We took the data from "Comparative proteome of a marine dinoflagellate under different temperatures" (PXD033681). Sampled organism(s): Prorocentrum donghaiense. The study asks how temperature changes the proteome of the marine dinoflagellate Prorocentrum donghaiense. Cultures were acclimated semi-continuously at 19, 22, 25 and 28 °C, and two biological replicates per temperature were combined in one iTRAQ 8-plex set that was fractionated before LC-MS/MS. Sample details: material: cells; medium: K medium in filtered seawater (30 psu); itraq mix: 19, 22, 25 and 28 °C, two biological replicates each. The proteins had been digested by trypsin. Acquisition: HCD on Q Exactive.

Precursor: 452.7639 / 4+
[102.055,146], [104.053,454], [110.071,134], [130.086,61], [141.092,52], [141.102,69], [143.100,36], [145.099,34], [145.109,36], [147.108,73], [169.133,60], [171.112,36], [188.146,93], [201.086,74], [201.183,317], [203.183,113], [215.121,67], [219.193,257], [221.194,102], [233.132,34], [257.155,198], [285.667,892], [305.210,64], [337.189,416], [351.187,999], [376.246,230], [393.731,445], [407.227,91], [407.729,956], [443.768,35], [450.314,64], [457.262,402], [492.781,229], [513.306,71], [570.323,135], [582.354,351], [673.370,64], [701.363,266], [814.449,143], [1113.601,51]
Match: [+304.2054]-AHGMIVAEIMK[+304.2054]
Conf.: 0.99
Close rivals: none
Modified residues: an iTRAQ 8-plex tag on the N-terminus and an iTRAQ 8-plex tag on K11 | Molecular formula: C66[13C]14H138N20[15N]2O20S2 | Calculated mass: 1807.0310 Da | Mass error: -2.5 ppm | Share of listed intensity explained: 71% | Bonds covered: 9 of 10 | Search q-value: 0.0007 | Source protein: K Homology domain-containing protein (PCOR1329_LOCUS14599, A0ABN9QVL2) | Observed mass: 1807.026 Da
Fragment assignments: imm E = 102.055; imm M = 104.053; imm H = 110.071; VA internal = 171.112; AE internal = 201.086; b2^2 = 257.155; b3^2 = 285.667; cleaved tag = 305.210; b4^2 = 351.187; b1 = 376.246; b5^2 = 407.729; b6^2 = 457.262; b7^2 = 492.781; b2 = 513.306; b3 = 570.323; y2 = 582.354; a4 = 673.370; b4 = 701.363; b5 = 814.449; b8 = 1113.601